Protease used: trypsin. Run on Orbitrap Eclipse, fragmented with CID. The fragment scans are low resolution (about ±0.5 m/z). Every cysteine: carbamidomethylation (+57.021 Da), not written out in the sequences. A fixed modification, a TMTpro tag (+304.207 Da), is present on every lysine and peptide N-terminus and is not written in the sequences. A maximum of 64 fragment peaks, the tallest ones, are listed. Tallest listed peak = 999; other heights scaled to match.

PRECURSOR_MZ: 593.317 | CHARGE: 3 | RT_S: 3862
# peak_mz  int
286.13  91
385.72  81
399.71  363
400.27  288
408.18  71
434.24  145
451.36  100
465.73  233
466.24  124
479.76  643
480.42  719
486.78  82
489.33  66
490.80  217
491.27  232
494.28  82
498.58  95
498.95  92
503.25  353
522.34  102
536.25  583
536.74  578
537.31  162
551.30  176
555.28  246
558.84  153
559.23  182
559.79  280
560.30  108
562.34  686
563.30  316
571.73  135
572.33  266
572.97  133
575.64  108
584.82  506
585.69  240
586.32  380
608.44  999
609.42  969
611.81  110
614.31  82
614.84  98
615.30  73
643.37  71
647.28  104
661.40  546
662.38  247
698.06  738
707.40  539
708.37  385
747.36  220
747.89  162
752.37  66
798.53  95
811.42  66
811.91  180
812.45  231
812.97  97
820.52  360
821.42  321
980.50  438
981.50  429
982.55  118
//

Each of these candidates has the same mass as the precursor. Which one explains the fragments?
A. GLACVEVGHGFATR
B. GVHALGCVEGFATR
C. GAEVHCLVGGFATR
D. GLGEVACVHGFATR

Option: C; peptide: GAEVHCLVGGFATR.

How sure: very high
Peak annotations: 399.71 [b5²⁺]; 479.76 [b6²⁺]; 490.80 [y9²⁺]; 494.28 [y4]; 536.25 [b7²⁺]; 551.30 [y5]; 559.23 [y10²⁺]; 562.34 [b3]; 563.30 [b3 13C]; 608.44 [y6]; 614.31 [b9²⁺]; 661.40 [b4]; 662.38 [b4 13C]; 707.40 [y7]; 752.37 [b12²⁺]; 798.53 [b5]; 820.52 [y8]; 980.50 [y9]